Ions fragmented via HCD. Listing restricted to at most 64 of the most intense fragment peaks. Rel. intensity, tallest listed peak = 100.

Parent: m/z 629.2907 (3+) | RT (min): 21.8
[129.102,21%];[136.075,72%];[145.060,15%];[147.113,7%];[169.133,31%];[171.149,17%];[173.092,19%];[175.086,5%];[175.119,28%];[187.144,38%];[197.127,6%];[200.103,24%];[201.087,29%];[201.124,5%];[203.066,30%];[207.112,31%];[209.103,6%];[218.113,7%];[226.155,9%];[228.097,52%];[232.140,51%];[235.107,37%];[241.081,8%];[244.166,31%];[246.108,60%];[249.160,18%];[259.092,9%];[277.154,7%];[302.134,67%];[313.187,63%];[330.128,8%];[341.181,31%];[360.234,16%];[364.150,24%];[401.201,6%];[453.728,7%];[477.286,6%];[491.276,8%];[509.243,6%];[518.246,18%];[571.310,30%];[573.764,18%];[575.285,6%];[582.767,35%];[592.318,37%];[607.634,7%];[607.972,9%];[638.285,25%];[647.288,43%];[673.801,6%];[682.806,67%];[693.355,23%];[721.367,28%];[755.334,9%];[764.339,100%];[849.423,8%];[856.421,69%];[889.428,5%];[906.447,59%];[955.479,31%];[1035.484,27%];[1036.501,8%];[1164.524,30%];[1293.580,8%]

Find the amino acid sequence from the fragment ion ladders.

Neutral mass 1884.850 Da (precursor m/z 629.2907, 3+).

Series: y; read from: C-terminus; start: water plus a proton (19.018):
y1 175.119: +156.101 = R
y2 232.140: +57.021 = G
y3 360.234: +128.094 = K
y4 491.276: +131.042 = M
y5 592.318: +101.042 = T
y6 721.367: +129.049 = E
y7 849.423: +128.056 = Q
y8 906.447: +57.024 = G
y9 1035.484: +129.037 = E
y10 1164.524: +129.040 = E
y11 1293.580: +129.056 = E
Beyond the last y ion, up to the whole peptide (MH+): 592.28 = an unassigned stretch

In the b series, reading runs from the N-terminus and begins at a proton (1.007):
b2 145.060: +144.053 = a gap consistent with G + S
b3 246.108: +101.048 = T

Given the precursor mass, the b ion at 246.108 and the y ion at 1293.580 break bonds that are 347.18 apart: an unassigned stretch

These steps get as far as (144.053 Da)T(347.18 Da)EEEGQETMKGR, leaving the gaps open.

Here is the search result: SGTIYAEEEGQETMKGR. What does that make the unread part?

SG accounts for the 144.053 gap (calc. 144.053).
IYA accounts for the 347.18 gap (calc. 347.185).
Whole peptide: calculated 1884.852 Da, measured 1884.850.

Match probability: 0.99
Fragment matches:
imm(Y): 136.075
b2: 145.060
AE-CO internal: 173.092
y1: 175.119
AE internal: 201.087
YA-CO internal: 207.112
a3: 218.113
b3-H2O: 228.097
y2: 232.140
YA internal: 235.107
EE-H2O internal: 241.081
b3: 246.108
IY-CO internal: 249.160
EE internal: 259.092
IY internal: 277.154
AEE internal: 330.128
b4-H2O: 341.181
y3: 360.234
YAE internal: 364.150
y8^2+: 453.728
y4: 491.276
y9-H2O^2+: 509.243
y9^2+: 518.246
y10-H2O^2+: 573.764
b6-H2O: 575.285
y10^2+: 582.767
y5: 592.318
y11-H2O^2+: 638.285
y11^2+: 647.288
y12-H2O^2+: 673.801
y12^2+: 682.806
y6: 721.367
y13-H2O^2+: 755.334
y13^2+: 764.339
y7: 849.423
y8: 906.447
y9: 1035.484
y10: 1164.524
y11: 1293.580